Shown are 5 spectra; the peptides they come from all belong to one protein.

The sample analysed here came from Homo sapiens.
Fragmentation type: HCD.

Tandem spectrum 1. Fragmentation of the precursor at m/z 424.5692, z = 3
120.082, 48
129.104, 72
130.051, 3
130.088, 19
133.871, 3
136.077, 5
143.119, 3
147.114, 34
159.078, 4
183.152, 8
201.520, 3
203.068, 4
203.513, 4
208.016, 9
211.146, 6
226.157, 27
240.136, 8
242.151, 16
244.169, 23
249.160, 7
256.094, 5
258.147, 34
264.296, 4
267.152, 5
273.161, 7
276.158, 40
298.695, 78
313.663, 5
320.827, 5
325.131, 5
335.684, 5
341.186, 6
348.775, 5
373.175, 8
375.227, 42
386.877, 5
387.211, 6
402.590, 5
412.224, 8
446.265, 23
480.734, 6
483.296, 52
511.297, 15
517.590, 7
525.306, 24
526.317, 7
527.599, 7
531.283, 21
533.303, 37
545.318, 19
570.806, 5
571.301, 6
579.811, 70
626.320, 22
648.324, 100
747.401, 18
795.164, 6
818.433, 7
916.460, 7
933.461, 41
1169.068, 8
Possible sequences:
#1 LPKDAVDSAVEK: 99%
Peak identities:
129.104: y1-H2O
130.088: y1-NH3
147.114: y1
159.078: SA internal
183.152: a2
203.068: DS internal
211.146: b2
226.157: PK internal
258.147: y2-H2O
267.152: y5++
276.158: y2
341.186: PKD internal
373.175: AVDS internal
375.227: y3
386.877: y11+++
387.211: y11+++ isotope
412.224: PKDA internal
446.265: y4
525.306: b5
531.283: y10++
533.303: y5
570.806: y11-H2O++
571.301: y11-NH3++
579.811: y11++
626.320: PKDAVD internal
648.324: y6
747.401: y7
818.433: y8
933.461: y9

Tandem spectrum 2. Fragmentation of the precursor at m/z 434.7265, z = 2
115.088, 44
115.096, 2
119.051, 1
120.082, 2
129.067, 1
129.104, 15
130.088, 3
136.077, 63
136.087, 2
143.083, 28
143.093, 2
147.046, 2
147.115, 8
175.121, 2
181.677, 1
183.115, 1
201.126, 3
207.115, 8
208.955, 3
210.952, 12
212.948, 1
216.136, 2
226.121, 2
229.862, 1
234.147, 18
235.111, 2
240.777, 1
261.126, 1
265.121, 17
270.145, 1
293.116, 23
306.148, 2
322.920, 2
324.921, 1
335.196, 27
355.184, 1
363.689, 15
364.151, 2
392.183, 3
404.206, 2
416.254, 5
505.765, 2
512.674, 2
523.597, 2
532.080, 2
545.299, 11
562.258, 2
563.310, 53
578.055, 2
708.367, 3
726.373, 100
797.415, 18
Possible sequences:
#1 AAYEVTSK: 99%
Peak identities:
115.088: a2
129.104: y1-H2O
130.088: y1-NH3
136.077: imm. Y
143.083: b2
147.115: y1
183.115: VT-H2O internal
201.126: VT internal
207.115: AY-CO internal
216.136: y2-H2O
234.147: y2
235.111: AY internal
265.121: YE-CO internal
293.116: YE internal
306.148: b3
335.196: y3
363.689: y6++
364.151: AYE internal
392.183: YEV internal
416.254: y4-H2O
545.299: y5-H2O
563.310: y5
708.367: y6-H2O
726.373: y6
797.415: y7

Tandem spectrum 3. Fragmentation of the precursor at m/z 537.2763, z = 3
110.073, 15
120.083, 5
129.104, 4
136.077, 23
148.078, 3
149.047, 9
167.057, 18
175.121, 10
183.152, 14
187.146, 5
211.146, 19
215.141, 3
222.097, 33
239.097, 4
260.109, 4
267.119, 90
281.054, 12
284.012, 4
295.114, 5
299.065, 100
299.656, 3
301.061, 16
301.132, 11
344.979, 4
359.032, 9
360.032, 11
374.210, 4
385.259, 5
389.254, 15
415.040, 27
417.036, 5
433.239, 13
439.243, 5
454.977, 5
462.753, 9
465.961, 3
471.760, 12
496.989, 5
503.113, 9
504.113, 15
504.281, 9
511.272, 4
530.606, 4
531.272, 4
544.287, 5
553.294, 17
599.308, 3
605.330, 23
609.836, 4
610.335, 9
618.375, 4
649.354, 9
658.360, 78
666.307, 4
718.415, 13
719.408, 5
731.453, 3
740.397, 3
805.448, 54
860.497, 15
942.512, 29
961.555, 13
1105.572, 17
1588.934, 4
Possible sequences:
#1 MYPLYHSLTDLTR: 99%
Peak identities:
110.073: imm. H
136.077: imm. Y
175.121: y1
183.152: PL-CO internal
187.146: LT-CO internal
211.146: PL internal
215.141: LT internal
267.119: a2
295.114: b2
301.132: YH internal
374.210: YPL internal
389.254: y3
439.243: y11+++
462.753: y8-H2O++
471.760: y8++
504.281: y4
511.272: PLYH internal
531.272: p-H2O+++
544.287: y9-H2O++
553.294: y9++
605.330: y5
609.836: y10++
649.354: y11-H2O++
658.360: y11++
718.415: y6
805.448: y7
942.512: y8
1105.572: y9

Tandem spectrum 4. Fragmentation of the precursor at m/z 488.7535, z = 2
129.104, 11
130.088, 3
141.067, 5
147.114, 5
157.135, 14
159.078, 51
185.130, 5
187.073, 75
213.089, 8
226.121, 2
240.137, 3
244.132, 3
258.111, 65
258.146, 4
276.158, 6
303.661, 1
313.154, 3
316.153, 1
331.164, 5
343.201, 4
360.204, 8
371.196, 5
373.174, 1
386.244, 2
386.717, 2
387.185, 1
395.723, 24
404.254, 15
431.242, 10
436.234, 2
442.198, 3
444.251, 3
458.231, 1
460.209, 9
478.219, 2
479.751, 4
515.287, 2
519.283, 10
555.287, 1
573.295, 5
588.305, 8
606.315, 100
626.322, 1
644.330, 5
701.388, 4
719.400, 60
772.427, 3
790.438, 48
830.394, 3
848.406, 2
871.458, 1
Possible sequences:
#1 DAAISDKEK: 99%
Peak identities:
129.104: y1-H2O
130.088: y1-NH3
147.114: y1
157.135: AI-CO internal
159.078: a2
185.130: AI internal
187.073: b2
244.132: DK internal
258.111: b3
258.146: y2-H2O
276.158: y2
303.661: y5++
313.154: SDK-H2O internal
316.153: ISD internal
331.164: SDK internal
343.201: a4
360.204: y6++
371.196: b4
373.174: DKE internal
386.244: y3-H2O
386.717: y7-H2O++
395.723: y7++
404.254: y3
431.242: y8++
444.251: ISDK internal
458.231: b5
460.209: SDKE internal
479.751: p-H2O++
519.283: y4
588.305: y5-H2O
606.315: y5
701.388: y6-H2O
719.400: y6
772.427: y7-H2O
790.438: y7
830.394: b8

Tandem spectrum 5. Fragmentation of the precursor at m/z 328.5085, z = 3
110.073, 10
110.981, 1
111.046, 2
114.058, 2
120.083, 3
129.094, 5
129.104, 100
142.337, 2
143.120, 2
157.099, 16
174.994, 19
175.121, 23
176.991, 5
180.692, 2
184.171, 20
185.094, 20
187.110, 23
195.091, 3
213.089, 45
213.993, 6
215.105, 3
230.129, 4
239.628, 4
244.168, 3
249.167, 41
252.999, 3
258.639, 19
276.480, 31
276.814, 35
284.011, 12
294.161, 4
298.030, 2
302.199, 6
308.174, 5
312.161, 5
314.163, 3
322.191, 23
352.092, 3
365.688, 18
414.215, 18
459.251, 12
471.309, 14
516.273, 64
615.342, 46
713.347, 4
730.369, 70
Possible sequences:
#1 GVPDVGHFR: 99%
Peak identities:
110.073: imm. H
120.083: imm. F
129.104: a2
157.099: b2
175.121: y1
185.094: PD-CO internal
187.110: DV-CO internal
195.091: GH internal
213.089: PD internal
215.105: DV internal
230.129: y3++
258.639: y4++
276.480: y7+++
294.161: VGH internal
308.174: y5++
312.161: VPD internal
322.191: y2
365.688: y6++
414.215: y7++
459.251: y3
516.273: y4
615.342: y5
713.347: y6-NH3
730.369: y6

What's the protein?
Stromelysin-1 (MMP3, P08254).

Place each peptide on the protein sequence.
GVPDVGHFR (93-101), LPKDAVDSAVEK (125-136), MYPLYHSLTDLTR (236-248), AAYEVTSK (342-349), DAAISDKEK (389-397).

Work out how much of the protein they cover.
51 of 477 residues covered (11%).